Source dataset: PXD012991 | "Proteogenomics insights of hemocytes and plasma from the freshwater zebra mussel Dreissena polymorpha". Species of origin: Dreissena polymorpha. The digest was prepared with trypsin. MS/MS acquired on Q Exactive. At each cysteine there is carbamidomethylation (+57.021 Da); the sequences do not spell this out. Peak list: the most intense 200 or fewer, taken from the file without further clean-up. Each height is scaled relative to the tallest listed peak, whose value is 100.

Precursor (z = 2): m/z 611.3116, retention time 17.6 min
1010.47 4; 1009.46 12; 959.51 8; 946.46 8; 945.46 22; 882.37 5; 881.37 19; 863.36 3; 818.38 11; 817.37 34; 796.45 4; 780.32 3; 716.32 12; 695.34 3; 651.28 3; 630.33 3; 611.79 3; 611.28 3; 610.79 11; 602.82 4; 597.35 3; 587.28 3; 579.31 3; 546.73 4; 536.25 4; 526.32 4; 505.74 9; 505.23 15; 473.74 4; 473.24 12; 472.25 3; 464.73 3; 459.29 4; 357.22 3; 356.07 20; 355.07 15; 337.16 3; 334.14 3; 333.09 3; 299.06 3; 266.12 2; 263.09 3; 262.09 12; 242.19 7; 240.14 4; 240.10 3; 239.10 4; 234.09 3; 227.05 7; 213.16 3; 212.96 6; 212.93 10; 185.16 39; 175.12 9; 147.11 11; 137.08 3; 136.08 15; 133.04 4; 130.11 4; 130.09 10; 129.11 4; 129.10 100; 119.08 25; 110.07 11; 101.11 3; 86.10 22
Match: VIKTEDDVM(ox)R (99%)
Elemental formula: C50H88N14O19S; Calculated mass: 1220.6071 Da; Precursor error: +1.3 ppm; Intensity explained: 37%; Cleavages seen: 6 of 9; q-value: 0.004; From protein: Actin-interacting protein 1 (DPMN_067176, A0A9D4BL51); Position in protein: 482-491; Organism: Dreissena polymorpha; Stretches of unproven order: V1-I2, D7-M9
Annotated peaks: 86.10 = immonium L/I; 101.11 = immonium K; 129.11 = immonium R; 175.12 = y1; 185.16 = a2; 213.16 = b2; 357.22 = y3-CH4SO; 473.24 = y8-CH4SO^2+; 473.74 = y8-CH4SO^2+ isotope; 505.23 = y8^2+; 505.74 = y8^2+ isotope; 536.25 = y4; 579.31 = prec-CH4SO^2+; 587.28 = y5-CH4SO; 651.28 = y5; 716.32 = y6-CH4SO; 780.32 = y6; 817.37 = y7-CH4SO; 863.36 = y7-H2O; 881.37 = y7; 882.37 = y7 isotope; 1009.46 = y8; 1010.47 = y8 isotope